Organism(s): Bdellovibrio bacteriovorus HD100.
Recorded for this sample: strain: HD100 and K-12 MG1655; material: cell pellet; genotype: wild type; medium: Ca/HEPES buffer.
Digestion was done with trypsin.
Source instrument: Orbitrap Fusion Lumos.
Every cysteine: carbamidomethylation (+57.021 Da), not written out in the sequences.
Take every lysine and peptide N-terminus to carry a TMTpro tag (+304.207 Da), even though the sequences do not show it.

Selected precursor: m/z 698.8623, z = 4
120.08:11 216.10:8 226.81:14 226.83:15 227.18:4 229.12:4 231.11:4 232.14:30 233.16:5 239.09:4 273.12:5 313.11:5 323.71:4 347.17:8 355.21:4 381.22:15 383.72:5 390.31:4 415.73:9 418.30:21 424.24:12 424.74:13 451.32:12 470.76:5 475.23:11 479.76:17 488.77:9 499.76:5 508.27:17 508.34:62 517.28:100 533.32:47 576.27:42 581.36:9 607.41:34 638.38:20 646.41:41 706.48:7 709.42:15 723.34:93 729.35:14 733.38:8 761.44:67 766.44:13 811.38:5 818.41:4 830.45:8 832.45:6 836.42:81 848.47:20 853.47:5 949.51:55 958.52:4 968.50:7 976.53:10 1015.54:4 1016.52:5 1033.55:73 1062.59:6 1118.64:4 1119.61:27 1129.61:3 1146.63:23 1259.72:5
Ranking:
#1 LYGAGSDSGTFDYFTEAVVGK - firm, 99%
Mods: only the fixed ones | Chemical formula: C115[13C]14H192N24[15N]4O40 | Precursor error: -0.0 ppm | Bonds covered: 11 of 20 | Source protein: Phosphate-binding protein (pstS, Q6MMH3) | Species: Bdellovibrio bacteriovorus
Annotated peaks:
y1	451.32
y2	508.34
y3	607.41
y4	706.48
b1	418.30
b2	581.36
b3	638.38
b4	709.42
b5	766.44
b6	853.47
b7	968.50
a1	390.31
imm. F	120.08